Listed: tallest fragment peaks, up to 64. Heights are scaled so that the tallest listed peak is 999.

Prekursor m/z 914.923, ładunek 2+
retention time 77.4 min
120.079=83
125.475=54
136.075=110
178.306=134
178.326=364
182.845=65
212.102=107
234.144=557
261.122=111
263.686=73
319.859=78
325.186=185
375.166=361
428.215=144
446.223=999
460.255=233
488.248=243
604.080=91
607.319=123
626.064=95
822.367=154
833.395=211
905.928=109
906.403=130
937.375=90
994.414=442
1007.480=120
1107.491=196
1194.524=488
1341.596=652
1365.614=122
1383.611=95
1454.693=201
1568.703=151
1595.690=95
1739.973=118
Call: YPNIFSLGDASSMPN[Deamidated]SK, almost certain
Modified residues: deamidation on N15 | Formula: C80H121N19O28S | Share of listed intensity explained: 84% | Cleavages seen: 11 of 16 | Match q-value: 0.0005 | Observed mass: 1827.831 Da
Peak identities: immonium F = 120.079 | immonium Y = 136.075 | internal-PN = 212.102 | y2+ = 234.144 | b2+ = 261.122 | internal-PNI = 325.186 | b3+ = 375.166 | y4-H2O+ = 428.215 | y4+ = 446.223 | a4+ = 460.255 | b4+ = 488.248 | y8+ = 822.367 | y16++ = 833.395 | prec-H2O++ = 905.928 | prec-NH3++ = 906.403 | y9+ = 937.375 | y10+ = 994.414 | b9+ = 1007.480 | y11+ = 1107.491 | y12+ = 1194.524 | y13+ = 1341.596 | b13-H2O+ = 1365.614 | b13+ = 1383.611 | y14+ = 1454.693 | y15+ = 1568.703 | b15+ = 1595.690

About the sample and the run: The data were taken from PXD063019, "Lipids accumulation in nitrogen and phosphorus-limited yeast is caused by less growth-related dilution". The study covers Yarrowia lipolytica and Rhodotorula toruloides. Conditions of this sample: strain: IFO0880; material: cells; method: label-free data-dependent acquisition, Orbitrap Fusion Lumos. Digested with trypsin. Ions fragmented via HCD.